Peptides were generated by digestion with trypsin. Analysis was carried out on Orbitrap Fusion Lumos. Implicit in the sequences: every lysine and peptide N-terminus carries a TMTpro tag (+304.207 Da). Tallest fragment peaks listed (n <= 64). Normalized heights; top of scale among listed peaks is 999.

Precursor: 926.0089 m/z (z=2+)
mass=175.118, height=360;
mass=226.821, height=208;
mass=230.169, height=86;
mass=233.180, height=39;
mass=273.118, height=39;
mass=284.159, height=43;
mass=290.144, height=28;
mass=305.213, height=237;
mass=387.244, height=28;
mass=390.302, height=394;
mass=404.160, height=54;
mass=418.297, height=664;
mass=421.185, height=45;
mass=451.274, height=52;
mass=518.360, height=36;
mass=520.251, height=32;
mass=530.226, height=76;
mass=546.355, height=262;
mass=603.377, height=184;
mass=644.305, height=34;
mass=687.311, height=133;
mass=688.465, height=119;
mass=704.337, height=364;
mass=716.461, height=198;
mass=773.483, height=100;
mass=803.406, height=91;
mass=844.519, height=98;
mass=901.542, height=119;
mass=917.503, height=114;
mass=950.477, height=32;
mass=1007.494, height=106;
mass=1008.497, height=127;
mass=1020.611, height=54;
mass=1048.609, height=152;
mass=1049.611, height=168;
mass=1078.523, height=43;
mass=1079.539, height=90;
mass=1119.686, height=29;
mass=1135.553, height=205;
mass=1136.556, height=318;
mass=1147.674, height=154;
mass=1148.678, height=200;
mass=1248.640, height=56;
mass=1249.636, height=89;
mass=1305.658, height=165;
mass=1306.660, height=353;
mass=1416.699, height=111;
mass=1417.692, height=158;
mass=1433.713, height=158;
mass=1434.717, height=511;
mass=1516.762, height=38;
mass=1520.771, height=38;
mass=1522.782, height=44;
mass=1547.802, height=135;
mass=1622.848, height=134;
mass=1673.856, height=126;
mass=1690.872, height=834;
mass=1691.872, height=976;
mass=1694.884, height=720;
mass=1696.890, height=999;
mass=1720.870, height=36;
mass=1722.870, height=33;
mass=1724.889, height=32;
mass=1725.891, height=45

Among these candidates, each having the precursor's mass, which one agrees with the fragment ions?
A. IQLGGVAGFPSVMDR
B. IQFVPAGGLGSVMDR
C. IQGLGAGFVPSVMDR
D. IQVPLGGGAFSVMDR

The answer is IQGLGAGFVPSVMDR, option C. The b and y ions that match come to 14 for A, 8 for B, 22 for C and 8 for D.

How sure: confident
Identified fragments: 175.118 -> y(1) | 273.118 -> y(2)-NH3 | 284.159 -> int. VPS | 290.144 -> y(2) | 305.213 -> intact tag | 390.302 -> a(1) | 404.160 -> y(3)-NH3 | 418.297 -> b(1) | 421.185 -> y(3) | 518.360 -> a(2) | 520.251 -> y(4) | 530.226 -> int. PSVMD | 546.355 -> b(2) | 603.377 -> b(3) | 687.311 -> y(6)-NH3 | 688.465 -> a(4) | 704.337 -> y(6) | 716.461 -> b(4) | 773.483 -> b(5) | 803.406 -> y(7) | 844.519 -> b(6) | 901.542 -> b(7) | 950.477 -> y(8) | 1007.494 -> y(9) | 1008.497 -> y(9) 13C | 1020.611 -> a(8) | 1048.609 -> b(8) | 1049.611 -> b(8) 13C | 1078.523 -> y(10) | 1119.686 -> a(9) | 1135.553 -> y(11) | 1147.674 -> b(9) | 1148.678 -> b(9) 13C | 1248.640 -> y(12) | 1305.658 -> y(13) | 1416.699 -> y(14)-NH3 | 1417.692 -> y(14)-NH3 13C | 1433.713 -> y(14)